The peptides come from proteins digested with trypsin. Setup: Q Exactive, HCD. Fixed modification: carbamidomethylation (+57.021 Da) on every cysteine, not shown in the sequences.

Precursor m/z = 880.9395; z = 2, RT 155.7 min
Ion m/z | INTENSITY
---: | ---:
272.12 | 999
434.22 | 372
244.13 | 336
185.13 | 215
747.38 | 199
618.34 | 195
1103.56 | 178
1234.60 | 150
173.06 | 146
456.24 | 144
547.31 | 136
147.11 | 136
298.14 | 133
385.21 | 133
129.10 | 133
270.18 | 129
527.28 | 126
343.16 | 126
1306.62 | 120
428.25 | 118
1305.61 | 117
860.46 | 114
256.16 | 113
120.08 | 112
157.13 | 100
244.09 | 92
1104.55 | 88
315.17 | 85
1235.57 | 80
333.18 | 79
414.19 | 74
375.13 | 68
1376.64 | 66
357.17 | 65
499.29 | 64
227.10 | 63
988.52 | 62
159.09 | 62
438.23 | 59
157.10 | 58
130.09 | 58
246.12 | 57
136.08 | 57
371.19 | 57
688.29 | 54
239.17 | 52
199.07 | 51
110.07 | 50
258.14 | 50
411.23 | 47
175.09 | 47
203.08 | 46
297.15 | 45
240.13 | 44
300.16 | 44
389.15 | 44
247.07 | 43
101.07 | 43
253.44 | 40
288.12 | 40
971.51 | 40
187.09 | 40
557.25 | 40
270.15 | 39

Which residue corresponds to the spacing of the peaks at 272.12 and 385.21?
The gap amounts to 113.09; the matching residue is leucine or isoleucine (L/I) at residue mass 113.08.

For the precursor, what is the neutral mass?
Using (m/z − 1.00728) × 2, the mass is 1759.864 Da.

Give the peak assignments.
imm(Q) = 101.07, y1-H2O = 129.10, y1-NH3 = 130.09, y1 = 147.11, int. GV = 157.10, int. LA-CO = 157.13, b2 = 173.06, int. AM-CO = 175.09, int. LA = 185.13, int. AM = 203.08, int. DQ = 244.09, a3 = 244.13, int. MD = 247.07, int. LAA = 256.16, y2-H2O = 258.14, int. GVL = 270.18, b3 = 272.12, int. TGE = 288.12, y3-H2O = 315.17, y3 = 333.18, int. DQI = 357.17, int. QIE = 371.19, int. MDQ = 375.13, b4 = 385.21, int. AAMD = 389.15, a5 = 428.25, y4 = 434.22, b5-H2O = 438.23, b5 = 456.24, a6 = 499.29, b6 = 527.28, y5 = 547.31, y6 = 618.34, y7 = 747.38, y8 = 860.46, y9-NH3 = 971.51, y9 = 988.52, y10 = 1103.56, y11 = 1234.60, y12 = 1305.61, y12 isotope = 1306.62

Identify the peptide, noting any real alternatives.
DGVLAAMDQIEAITGEK
Match confidence: secure, 99%

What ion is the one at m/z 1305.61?
The ion observed at m/z 1305.61 is y12. It represents the last 12 residues (AMDQIEAITGEK), charge 1+.

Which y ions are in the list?
y1, y3, y4, y5, y6, y7, y8, y9, y10, y11 and y12.